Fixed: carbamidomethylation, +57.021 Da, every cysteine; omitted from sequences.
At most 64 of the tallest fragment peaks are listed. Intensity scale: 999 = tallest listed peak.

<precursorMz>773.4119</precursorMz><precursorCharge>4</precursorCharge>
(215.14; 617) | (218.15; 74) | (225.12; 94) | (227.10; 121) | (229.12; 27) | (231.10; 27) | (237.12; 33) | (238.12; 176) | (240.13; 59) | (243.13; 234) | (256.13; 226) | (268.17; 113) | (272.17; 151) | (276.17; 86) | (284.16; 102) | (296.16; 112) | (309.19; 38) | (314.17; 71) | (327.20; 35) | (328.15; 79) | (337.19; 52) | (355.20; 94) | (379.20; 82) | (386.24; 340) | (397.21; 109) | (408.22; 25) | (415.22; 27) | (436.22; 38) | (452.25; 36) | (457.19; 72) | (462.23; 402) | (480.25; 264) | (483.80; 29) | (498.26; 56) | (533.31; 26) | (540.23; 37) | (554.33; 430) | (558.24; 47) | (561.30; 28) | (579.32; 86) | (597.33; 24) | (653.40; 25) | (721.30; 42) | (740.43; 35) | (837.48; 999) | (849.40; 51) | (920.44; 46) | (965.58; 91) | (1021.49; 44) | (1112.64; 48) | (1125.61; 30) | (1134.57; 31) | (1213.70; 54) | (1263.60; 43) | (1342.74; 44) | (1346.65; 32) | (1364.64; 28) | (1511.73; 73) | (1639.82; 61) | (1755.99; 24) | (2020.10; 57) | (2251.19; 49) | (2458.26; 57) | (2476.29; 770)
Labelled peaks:
  215.14 a_2
  218.15 y_2
  225.12 b_2-H2O
  227.10 internal-PE
  231.10 internal-ET
  240.13 internal-APA
  243.13 b_2
  268.17 internal-VPA
  276.17 internal-FK
  284.16 internal-PSV
  296.16 b_3-H2O
  314.17 b_3
  327.20 y_7 2+
  328.15 internal-PET
  337.19 internal-PAPA
  355.20 internal-SVPA
  386.24 y_4
  397.21 b_4-H2O
  408.22 internal-PAPAA
  415.22 b_4
  452.25 internal-PSVPA
  457.19 internal-PETE
  498.26 b_5-H2O
  554.33 y_6
  558.24 internal-PETET
  597.33 b_6-H2O
  653.40 y_7
  721.30 internal-PETETY
  740.43 y_8
  837.48 y_9
  965.58 y_10
  1112.64 y_11
  1125.61 y_21 2+
  1213.70 y_12
  1342.74 y_13
  1755.99 y_17
  2020.10 y_19
  2476.29 y_23
What it could be:
- ELATTVPETETYKATLETFKPSVPAPAAK, 0.99
Mods: none; Calculated mass: 3089.6172 Da; Precursor error: +0.4 ppm

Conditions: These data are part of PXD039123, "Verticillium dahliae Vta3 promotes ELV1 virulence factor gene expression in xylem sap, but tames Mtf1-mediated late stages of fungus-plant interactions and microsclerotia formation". Species sampled: Verticillium dahliae JR2. The sample: strain: JR2; material: mycelium; medium: potato dextrose medium; time: 5 days growth; extract: GFP-Trap pull-down eluate. Digestion of the proteins employed trypsin. Instrument = Q Exactive HF. The software merged each recognised isotope cluster into one peak at charge 1.